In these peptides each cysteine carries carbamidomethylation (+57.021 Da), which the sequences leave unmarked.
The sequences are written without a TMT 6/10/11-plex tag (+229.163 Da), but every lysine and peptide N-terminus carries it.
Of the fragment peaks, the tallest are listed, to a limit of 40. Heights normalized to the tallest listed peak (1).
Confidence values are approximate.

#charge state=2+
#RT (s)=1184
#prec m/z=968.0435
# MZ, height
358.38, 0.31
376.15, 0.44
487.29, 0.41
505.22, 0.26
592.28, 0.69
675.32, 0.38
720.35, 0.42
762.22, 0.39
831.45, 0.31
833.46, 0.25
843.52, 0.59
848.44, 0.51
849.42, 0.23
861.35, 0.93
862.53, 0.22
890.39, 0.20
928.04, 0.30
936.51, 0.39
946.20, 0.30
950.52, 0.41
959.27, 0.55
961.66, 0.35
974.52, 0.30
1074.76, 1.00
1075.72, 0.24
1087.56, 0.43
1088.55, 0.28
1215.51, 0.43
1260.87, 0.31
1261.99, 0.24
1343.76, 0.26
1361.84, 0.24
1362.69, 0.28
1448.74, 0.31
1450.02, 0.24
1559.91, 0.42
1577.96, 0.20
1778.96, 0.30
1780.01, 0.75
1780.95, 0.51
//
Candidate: QESTSVLLQQSEK
P(correct): 99%
Chemical formula: C77[13C]8H145N19[15N]2O29
Backbone bonds with an ion: 12 of 12
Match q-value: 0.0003
Organism: Homo sapiens
Order taken from the database: none
Labelled peaks: 358.38: b1, 376.15: y1, 487.29: b2, 505.22: y2, 592.28: y3, 675.32: b4, 720.35: y4, 762.22: b5, 833.46: a6, 848.44: y5, 849.42: y5 iso1, 861.35: b6, 862.53: b6 iso1, 959.27: parent-H2O^2, 961.66: y6, 974.52: b7, 1074.76: y7, 1075.72: y7 iso1, 1087.56: b8, 1088.55: b8 iso1, 1215.51: b9, 1260.87: y9, 1261.99: y9 iso1, 1343.76: b10, 1361.84: y10, 1448.74: y11, 1559.91: b12, 1577.96: y12

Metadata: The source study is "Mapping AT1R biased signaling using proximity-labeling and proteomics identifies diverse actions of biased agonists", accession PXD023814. The sample material stems from Homo sapiens. Sample conditions: material: cells (streptavidin-enriched proximity-labeled proteins); genotype: doxycycline-inducible AT1R-APEX overexpression; extract: biotin-streptavidin enrichment; method: TMT multiplexed labeling, Orbitrap. The enzyme used for digestion was trypsin. Fragmentation technique: CID. Fragment m/z values are accurate only to about 0.5.